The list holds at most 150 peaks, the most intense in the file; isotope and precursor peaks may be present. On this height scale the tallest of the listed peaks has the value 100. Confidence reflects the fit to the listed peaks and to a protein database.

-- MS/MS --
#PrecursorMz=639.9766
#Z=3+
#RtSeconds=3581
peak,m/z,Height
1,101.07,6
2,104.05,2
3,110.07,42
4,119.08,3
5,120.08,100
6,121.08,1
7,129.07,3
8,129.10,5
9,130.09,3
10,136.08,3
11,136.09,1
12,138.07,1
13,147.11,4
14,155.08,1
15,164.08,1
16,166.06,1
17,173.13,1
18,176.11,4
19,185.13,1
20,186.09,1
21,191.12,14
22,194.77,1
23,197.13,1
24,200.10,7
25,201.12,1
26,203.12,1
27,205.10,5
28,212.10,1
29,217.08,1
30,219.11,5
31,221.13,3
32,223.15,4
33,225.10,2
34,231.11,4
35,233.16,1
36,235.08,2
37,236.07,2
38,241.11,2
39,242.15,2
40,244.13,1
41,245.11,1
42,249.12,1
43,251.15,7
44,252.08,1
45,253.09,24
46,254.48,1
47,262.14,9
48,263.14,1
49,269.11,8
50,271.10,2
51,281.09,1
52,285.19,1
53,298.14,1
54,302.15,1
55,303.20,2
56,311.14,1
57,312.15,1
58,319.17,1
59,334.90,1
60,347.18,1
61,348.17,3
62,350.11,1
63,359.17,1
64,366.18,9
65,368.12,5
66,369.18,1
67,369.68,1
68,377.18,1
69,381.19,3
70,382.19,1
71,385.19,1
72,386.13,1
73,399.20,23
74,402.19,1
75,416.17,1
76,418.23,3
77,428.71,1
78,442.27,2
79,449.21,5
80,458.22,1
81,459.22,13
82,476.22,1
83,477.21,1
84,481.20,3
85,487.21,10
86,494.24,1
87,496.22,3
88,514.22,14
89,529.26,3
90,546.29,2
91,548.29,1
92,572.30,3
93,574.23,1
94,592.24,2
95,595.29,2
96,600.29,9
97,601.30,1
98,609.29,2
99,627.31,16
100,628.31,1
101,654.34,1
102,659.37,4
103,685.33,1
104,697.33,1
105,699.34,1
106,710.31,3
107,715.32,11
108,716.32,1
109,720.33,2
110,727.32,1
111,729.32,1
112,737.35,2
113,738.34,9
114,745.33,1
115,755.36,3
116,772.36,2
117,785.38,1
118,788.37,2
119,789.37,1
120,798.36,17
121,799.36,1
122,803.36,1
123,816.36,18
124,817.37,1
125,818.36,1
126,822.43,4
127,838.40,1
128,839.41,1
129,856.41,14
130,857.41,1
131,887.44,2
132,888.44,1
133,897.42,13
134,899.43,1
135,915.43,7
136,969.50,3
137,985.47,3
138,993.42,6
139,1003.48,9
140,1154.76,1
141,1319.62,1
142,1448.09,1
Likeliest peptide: AFMHLDTVFTQIDHDK
ID confidence: very high, 99%
PTMs: none
Molecular formula: C86H128N22O26S
Calculated monoisotopic mass: 1916.9091 Da
Explained intensity: 79%
Precursor neutral mass: 1916.908 Da
Order not fixed by the main ion series: A1-F2, M3-H4
Annotated peaks:
147.11: y1
262.14: y2
399.20: y3
200.10: y3^2
514.22: y4
627.31: y5
755.36: y6
856.41: y7
428.71: y7^2
1003.48: y8
219.11: b2
487.21: b4
600.29: b5
715.32: b6
816.36: b7
915.43: b8
458.22: b8^2
129.10: y1-H2O
130.09: y1-NH3
244.13: y2-H2O
245.11: y2-NH3
381.19: y3-H2O
496.22: y4-H2O
609.29: y5-H2O
737.35: y6-H2O
738.34: y6-NH3
369.18: y6-H2O^2
838.40: y7-H2O
985.47: y8-H2O
798.36: b7-H2O
897.42: b8-H2O
449.21: b8-H2O^2
191.12: a2
572.30: a5
887.44: a8
173.13: int. TV-CO
201.12: int. TV
217.08: int. DT
221.13: int. FT-CO
223.15: int. HL-CO
225.10: int. DH-CO
231.11: int. FT-H2O
241.11: int. MH-CO
242.15: int. QI
249.12: int. FT
251.15: int. HL
253.09: int. DH
269.11: int. MH
366.18: int. HLD
368.12: int. DHD
382.19: int. MHL
416.17: int. FMH
481.20: int. IDHD
101.07: Imm-Q
104.05: Imm-M
110.07: Imm-H
120.08: Imm-F
121.08: Imm-F+i
263.14: y2+i
601.30: b5+i
628.31: y5+i
716.32: b6+i
799.36: b7-H2O+i
817.37: b7+i
857.41: y7+i
888.44: a8+i

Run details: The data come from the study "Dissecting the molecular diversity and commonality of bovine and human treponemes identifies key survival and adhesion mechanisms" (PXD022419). Conditions of this sample: material: cell pellet. Proteolysis was carried out with trypsin. Mass spectrometer: Q Exactive.